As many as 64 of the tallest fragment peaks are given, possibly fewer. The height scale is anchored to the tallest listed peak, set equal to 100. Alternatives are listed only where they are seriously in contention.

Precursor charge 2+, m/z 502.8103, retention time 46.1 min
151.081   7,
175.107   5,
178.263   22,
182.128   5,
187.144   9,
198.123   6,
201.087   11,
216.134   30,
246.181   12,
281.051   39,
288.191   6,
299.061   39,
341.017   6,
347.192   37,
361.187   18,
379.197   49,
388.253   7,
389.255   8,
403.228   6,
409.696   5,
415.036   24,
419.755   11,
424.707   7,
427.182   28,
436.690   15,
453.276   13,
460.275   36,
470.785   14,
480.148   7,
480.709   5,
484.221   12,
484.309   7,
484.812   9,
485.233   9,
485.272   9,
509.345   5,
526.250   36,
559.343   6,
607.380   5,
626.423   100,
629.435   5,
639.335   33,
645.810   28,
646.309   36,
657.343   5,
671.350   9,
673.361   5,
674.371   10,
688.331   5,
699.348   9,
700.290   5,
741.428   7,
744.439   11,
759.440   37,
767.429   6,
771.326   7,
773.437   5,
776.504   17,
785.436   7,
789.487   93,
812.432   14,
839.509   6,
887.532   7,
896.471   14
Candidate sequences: {"SKYPGLIKV": "firm"}
Formula: C48H81N11O12
Mass error: -0.6 ppm
Share of listed intensity explained: 34%
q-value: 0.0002
Protein: Uncharacterized protein KIAA1755 (KIAA1755, Q5JYT7)
Residues the ladder does not order: S1-K2, P4-I7
Peaks accounted for: 198.123 [b(2)-H2O]; 216.134 [b(2)]; 246.181 [y(2)]; 361.187 [b(3)-H2O]; 379.197 [b(3)]; 509.345 [internal-PGLIK]; 626.423 [y(6)]; 741.428 [b(7)-H2O]; 759.440 [b(7)]; 789.487 [y(7)]; 887.532 [b(8)]

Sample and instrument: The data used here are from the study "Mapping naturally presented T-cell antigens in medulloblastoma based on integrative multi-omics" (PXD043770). The biological material was derived from Homo sapiens. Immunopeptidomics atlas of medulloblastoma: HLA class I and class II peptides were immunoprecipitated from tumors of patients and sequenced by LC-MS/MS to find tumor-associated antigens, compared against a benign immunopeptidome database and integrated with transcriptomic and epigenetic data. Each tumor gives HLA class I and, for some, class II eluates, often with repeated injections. Tissue lysed in CHAPS buffer; HLA-I (W6/32) and HLA-II (Tü39/L243) immunoaffinity purification, TFA elution, ultrafiltration; some ZipTip C18 desalted, others direct injection; label-free DDA on Orbitrap Fusion Lumos. Recorded for this sample: material: brain tumor tissue; clinical group: medulloblastoma; extract: HLA class I immunoprecipitation (W6/32). Measurement was carried out with no protease digestion. The fragmentation method was CID, and the measurements were made on Orbitrap Fusion Lumos.